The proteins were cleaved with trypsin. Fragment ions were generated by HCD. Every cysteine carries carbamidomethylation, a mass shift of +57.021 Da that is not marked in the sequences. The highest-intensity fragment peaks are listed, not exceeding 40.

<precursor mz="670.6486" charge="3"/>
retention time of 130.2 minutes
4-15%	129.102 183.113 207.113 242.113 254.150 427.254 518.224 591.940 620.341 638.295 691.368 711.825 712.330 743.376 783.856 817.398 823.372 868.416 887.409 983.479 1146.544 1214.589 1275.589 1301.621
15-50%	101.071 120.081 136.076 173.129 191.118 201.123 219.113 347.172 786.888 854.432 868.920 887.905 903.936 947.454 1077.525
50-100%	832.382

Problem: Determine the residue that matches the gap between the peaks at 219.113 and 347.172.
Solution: The interval measures 128.059 and matches glutamine (Q), residue mass 128.059.

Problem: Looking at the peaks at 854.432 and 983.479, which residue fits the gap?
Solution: The gap amounts to 129.047; the matching residue is glutamate (E) at residue mass 129.043.

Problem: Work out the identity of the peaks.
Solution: imm(Q) at 101.071, imm(F) at 120.081, y1-H2O at 129.102, imm(Y) at 136.076, a2 at 191.118, b2 at 219.113, internal PGS at 242.113, b3 at 347.172, internal PGSFE at 518.224, y4 at 620.341, y9^2 at 638.295, y5 at 691.368, y10^2 at 711.825, y10^2 iso1 at 712.330, y12^2 at 783.856, y13-H2O^2 at 823.372, y13^2 at 832.382, y6 at 854.432, y14-H2O^2 at 887.409, y14-NH3^2 at 887.905, y7 at 983.479, y8 at 1146.544, y9 at 1275.589

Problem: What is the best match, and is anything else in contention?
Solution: FAQPGSFEYEYAMRWK
Confidence: 0.99